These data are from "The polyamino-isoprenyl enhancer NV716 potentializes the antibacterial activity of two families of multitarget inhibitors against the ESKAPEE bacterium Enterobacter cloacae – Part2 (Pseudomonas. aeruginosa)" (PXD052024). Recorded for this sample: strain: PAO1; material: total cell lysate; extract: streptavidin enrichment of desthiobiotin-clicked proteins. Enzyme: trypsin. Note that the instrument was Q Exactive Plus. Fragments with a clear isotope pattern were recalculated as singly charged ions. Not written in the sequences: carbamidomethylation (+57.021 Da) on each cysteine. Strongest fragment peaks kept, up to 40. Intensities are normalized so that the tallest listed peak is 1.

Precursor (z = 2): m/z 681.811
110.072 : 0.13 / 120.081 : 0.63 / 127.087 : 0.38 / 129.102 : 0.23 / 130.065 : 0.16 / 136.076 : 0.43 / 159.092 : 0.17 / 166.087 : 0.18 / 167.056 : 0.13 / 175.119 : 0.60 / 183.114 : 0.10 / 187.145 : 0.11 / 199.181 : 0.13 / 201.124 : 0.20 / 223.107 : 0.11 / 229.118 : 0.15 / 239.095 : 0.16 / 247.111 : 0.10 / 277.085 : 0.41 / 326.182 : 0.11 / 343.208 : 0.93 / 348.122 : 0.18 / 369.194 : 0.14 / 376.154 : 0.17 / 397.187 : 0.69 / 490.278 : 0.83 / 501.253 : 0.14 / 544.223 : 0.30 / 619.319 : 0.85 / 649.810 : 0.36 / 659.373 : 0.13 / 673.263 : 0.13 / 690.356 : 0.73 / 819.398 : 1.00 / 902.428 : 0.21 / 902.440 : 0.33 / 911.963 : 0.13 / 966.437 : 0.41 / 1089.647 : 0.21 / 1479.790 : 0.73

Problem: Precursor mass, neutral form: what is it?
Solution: 1361.607 Da, where the mass equals 2 times (m/z − 1.00728).

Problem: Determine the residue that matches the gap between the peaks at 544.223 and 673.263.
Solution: A residue mass of 129.043, that of glutamate (E), matches the observed gap of 129.040.

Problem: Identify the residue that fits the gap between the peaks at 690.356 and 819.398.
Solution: The match is glutamate (E): gap 129.042, residue mass 129.043.

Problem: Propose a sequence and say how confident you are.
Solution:
- (-17.03)-QWVM(+15.99)EAEFPAR (prob. 0.99)

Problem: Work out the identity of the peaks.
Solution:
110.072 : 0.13 [none] / 120.081 : 0.63 [imm. F] / 127.087 : 0.38 [none] / 129.102 : 0.23 [none] / 130.065 : 0.16 [none] / 136.076 : 0.43 [none] / 159.092 : 0.17 [imm. W] / 166.087 : 0.18 [none] / 167.056 : 0.13 [none] / 175.119 : 0.60 [y1] / 183.114 : 0.10 [none] / 187.145 : 0.11 [none] / 199.181 : 0.13 [none] / 201.124 : 0.20 [none] / 223.107 : 0.11 [none] / 229.118 : 0.15 [none] / 239.095 : 0.16 [none] / 247.111 : 0.10 [internal VM(+15.99)] / 277.085 : 0.41 [internal M(+15.99)E] / 326.182 : 0.11 [y3-NH3] / 343.208 : 0.93 [y3] / 348.122 : 0.18 [internal M(+15.99)EA] / 369.194 : 0.14 [a3] / 376.154 : 0.17 [internal VM(+15.99)E] / 397.187 : 0.69 [b3] / 490.278 : 0.83 [y4] / 501.253 : 0.14 [none] / 544.223 : 0.30 [b4] / 619.319 : 0.85 [y5] / 649.810 : 0.36 [precursor-CH4SO++] / 659.373 : 0.13 [none] / 673.263 : 0.13 [b5] / 690.356 : 0.73 [y6] / 819.398 : 1.00 [y7] / 902.428 : 0.21 [none] / 902.440 : 0.33 [y8-CH4SO] / 911.963 : 0.13 [none] / 966.437 : 0.41 [y8] / 1089.647 : 0.21 [none] / 1479.790 : 0.73 [none]

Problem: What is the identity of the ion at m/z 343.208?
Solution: At m/z 343.208: y3, corresponding to the last 3 residues (PAR), charge 1+.

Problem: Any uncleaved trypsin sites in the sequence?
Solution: None present.